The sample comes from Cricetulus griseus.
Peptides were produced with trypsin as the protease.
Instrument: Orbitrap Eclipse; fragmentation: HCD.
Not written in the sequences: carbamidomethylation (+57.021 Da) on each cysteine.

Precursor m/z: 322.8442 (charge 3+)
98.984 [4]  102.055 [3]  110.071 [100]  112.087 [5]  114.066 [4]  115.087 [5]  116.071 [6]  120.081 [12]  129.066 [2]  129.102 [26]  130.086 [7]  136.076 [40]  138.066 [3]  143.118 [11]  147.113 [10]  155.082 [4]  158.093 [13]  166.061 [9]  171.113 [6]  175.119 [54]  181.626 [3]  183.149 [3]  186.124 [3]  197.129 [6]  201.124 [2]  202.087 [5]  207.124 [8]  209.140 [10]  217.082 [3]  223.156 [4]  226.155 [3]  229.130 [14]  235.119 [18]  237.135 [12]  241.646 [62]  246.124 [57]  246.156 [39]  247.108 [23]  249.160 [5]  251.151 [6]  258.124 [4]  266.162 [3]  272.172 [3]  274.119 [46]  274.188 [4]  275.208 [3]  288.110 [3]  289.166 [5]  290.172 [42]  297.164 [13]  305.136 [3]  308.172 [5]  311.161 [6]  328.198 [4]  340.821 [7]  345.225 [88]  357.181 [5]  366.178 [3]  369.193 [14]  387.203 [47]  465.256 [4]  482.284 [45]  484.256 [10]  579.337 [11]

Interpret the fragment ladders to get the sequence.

With a charge of 3+, the precursor at m/z 322.8442 amounts to 965.511 Da as a neutral molecule.

y series from the C-terminal end, starting value H2O + H+ (19.018):
y1 175.119: +156.101 = R
y2 246.156: +71.037 = A
y3 345.225: +99.069 = V
y4 482.284: +137.059 = H
y5 579.337: +97.053 = P
Delta (MH+ - last y): 387.18 = a gap (residues unknown)

These singly charged ions give only part of the sequence: <387.18>PHVAR.

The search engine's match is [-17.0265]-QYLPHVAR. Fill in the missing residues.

[-17.0265]-QYL weighs 387.179, for the gap of 387.18.
The whole peptide comes to 965.508 Da, against 965.511 measured.

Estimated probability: 0.99
Marked peaks:
175.119 y1
246.156 y2
345.225 y3
482.284 y4
241.646 y4^2
579.337 y5
290.172 y5^2
158.093 y1-NH3
229.130 y2-NH3
328.198 y3-NH3
465.256 y4-NH3
247.108 a2
143.118 int VA-CO
171.113 int VA
207.124 int PH-CO
209.140 int HV-CO
235.119 int PH
237.135 int HV
308.172 int HVA
110.071 Imm-H
112.087 Imm-R-NH3
136.076 Imm-Y